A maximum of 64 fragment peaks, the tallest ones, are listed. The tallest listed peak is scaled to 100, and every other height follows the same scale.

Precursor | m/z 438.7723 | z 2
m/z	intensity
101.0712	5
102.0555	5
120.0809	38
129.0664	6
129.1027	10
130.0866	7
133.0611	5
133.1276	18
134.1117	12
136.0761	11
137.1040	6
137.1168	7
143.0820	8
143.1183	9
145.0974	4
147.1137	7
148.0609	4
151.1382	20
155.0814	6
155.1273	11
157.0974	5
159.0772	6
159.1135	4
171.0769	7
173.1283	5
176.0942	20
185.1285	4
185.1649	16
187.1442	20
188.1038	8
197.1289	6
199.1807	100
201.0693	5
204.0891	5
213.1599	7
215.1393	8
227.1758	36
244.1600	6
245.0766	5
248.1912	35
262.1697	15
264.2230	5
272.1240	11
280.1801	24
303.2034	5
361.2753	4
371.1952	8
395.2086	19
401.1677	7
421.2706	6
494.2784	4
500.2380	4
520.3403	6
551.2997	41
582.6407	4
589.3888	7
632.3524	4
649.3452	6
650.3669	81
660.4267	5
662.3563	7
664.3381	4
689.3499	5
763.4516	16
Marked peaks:
151.1382 → y(1)+
280.1801 → y(2)+
395.2086 → y(3)+
494.2784 → y(4)+
551.2997 → y(5)+
650.3669 → y(6)+
763.4516 → y(7)+
227.1758 → b(2)+
133.1276 → y(1)-H2O+
134.1117 → y(1)-NH3+
262.1697 → y(2)-H2O+
632.3524 → y(6)-H2O+
199.1807 → a(2)+
129.1027 → internal-VG-CO
157.0974 → internal-VG
185.1649 → internal-LV-CO
213.1599 → internal-LV
245.0766 → internal-DE
272.1240 → internal-GVD
371.1952 → internal-VGVD
401.1677 → internal-GVDE
102.0555 → E immonium
Peptide candidates: {"LLVGVDEK(+4)": "99%"}
Elemental formula: C39H65[2H]4N9O13; Precursor mass error: +3.9 ppm; Cleavages seen: 7 of 7; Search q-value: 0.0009; From protein: ATP-citrate synthase (ACLY, P53396); Protein's organism: Homo sapiens; Neutral mass: 875.530 Da; Order taken from the database: none

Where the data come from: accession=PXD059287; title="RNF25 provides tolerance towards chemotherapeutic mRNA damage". Sample from Homo sapiens. Sample conditions: strain: HAP1; material: cells; dose: 5 µM; time: 4 hours; extract: diGly (ubiquitin remnant) peptide enrichment. Digest: trypsin. For these measurements the instrument was Q Exactive Plus and fragmentation was done by HCD.